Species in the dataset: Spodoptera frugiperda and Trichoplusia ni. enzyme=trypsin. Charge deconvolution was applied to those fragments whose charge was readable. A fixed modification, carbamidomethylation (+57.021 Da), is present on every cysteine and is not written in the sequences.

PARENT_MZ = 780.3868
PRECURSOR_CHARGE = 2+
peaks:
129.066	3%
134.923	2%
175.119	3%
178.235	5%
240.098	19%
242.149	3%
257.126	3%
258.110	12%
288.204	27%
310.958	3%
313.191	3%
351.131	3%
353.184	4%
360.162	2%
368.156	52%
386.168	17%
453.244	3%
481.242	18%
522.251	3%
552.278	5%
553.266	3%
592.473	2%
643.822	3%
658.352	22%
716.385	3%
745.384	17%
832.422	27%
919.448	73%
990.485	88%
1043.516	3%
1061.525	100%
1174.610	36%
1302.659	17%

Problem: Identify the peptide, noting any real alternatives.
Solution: EQQLAASSSPASDLR
How sure: secure
Alternatives: none close

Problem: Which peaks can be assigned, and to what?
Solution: y1 (175.119), b2-H2O (240.098), int. QL (242.149), int. QQ (257.126), b2 (258.110), y2 (288.204), b3-H2O (368.156), b3 (386.168), b4-H2O (481.242), b5-H2O (552.278), b5-NH3 (553.266), y6 (658.352), y7 (745.384), y8 (832.422), y9 (919.448), y10 (990.485), y11-H2O (1043.516), y11 (1061.525), y12 (1174.610), y13 (1302.659)

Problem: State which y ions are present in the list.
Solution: y1, y2, y6, y7, y8, y9, y10, y11, y12 and y13.

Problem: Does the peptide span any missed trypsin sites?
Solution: None.

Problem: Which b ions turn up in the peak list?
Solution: b2 and b3.